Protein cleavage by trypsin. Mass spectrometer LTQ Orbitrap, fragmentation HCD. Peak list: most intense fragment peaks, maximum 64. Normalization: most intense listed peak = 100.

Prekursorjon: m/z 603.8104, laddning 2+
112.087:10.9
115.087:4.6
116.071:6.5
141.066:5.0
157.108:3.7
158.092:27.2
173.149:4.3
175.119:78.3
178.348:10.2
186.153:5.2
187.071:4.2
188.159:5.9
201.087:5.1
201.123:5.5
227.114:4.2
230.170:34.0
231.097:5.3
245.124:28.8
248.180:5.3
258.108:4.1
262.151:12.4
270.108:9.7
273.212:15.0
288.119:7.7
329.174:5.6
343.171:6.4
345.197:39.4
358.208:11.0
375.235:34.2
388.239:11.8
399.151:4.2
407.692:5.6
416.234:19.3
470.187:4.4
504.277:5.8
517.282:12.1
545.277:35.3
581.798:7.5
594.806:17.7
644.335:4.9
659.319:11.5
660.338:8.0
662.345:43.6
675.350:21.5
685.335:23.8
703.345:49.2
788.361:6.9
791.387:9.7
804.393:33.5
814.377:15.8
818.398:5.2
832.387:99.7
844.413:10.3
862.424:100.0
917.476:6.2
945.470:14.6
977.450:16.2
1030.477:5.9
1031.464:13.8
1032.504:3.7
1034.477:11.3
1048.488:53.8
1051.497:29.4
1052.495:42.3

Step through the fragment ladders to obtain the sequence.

Since the precursor at m/z 603.8104 has charge 2+, its neutral mass is 1205.606 Da.

y ladder as read from the C-terminus, with water plus a proton (19.018) as the base:
y1 175.119: +156.101 = R
y2 262.151: +87.032 = S
y3 375.235: +113.084 = L/I
y4 504.277: +129.042 = E
y6 662.345: +158.068 = perhaps A + S, or G + T (order unknown)
y7 791.387: +129.042 = E
y8 862.424: +71.037 = A
Going from the last y ion to the whole peptide (MH+): 344.19 = D with the terminal +229.16

b ions read from the N-terminal end; the starting point is a proton (1.007):
b1 345.197: +344.190 = D with the terminal +229.16
b2 416.234: +71.037 = A
b3 545.277: +129.043 = E
b5 703.345: +158.068 = perhaps A + S, or G + T (order unknown)
b6 832.387: +129.042 = E
b7 945.470: +113.083 = L/I
b8 1032.504: +87.034 = S
Spacing between the final b ion and MH+ minus water: 156.10 = R

The steps fix (+229.16)-DAE[158.068 Da]ELSR, where a mass stands for residues that they leave open. L is written for L/I.

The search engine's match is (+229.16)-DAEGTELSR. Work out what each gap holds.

GT accounts for the 158.068 gap (calc. 158.069).
Peptide mass: 1205.609 Da (calculated).

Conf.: 99%
Marked peaks: 175.119 y1, 262.151 y2, 375.235 y3, 504.277 y4, 662.345 y6, 791.387 y7, 862.424 y8, 345.197 b1, 416.234 b2, 545.277 b3, 703.345 b5, 832.387 b6, 945.470 b7, 1032.504 b8, 157.108 y1-H2O, 158.092 y1-NH3, 245.124 y2-NH3, 358.208 y3-NH3, 644.335 y6-H2O, 844.413 y8-H2O, 685.335 b5-H2O, 814.377 b6-H2O, 388.239 a2, 517.282 a3, 675.350 a5, 804.393 a6, 917.476 a7, 594.806 precursor-H2O++, 187.071 internal-EG, 201.087 internal-AE, 201.123 internal-LS, 231.097 internal-TE, 258.108 internal-AEG, 270.108 internal-EGT-H2O, 288.119 internal-EGT, 112.087 imm. R-NH3, 230.170 intact tag